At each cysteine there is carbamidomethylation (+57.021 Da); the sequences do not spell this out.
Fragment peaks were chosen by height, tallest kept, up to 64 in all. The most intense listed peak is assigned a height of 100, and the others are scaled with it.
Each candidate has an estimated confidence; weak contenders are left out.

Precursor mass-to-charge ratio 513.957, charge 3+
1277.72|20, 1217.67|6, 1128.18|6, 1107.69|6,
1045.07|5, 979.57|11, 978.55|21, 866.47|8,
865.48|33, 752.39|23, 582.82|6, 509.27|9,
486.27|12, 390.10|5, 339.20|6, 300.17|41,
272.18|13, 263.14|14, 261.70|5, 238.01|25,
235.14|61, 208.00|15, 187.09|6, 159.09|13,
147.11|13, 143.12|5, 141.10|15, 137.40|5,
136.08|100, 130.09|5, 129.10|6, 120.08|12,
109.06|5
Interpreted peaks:
y1 147.11
y5 509.27
y7 752.39
y8 865.48
y9 978.55
y10²⁺ 582.82
y11 1277.72
b2 263.14
y1-H2O 129.10
y1-NH3 130.09
a2 235.14
int LW-CO 272.18
int LW 300.17
immonium Y 136.08
immonium W 159.09
What it could be:
1. YVLWLIDKYAGAK	more likely than not, 65%
2. YVLWIIDKYAGAK	less likely, 30%
These differ only by I and L, which have the same mass.

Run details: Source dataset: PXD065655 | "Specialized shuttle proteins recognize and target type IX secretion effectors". The sample was taken from Flavobacterium johnsoniae. Sample details: strain: CJ1827 (streptomycin-resistant derivative of ATCC 17061); material: cell lysate; medium: Casitone Yeast Extract (CYE); extract: anti-GFP co-immunoprecipitation after DSSO cross-linking. Digestion was done with trypsin. Data acquired on Q Exactive Plus. Note that fragments of known charge are reported as if singly charged.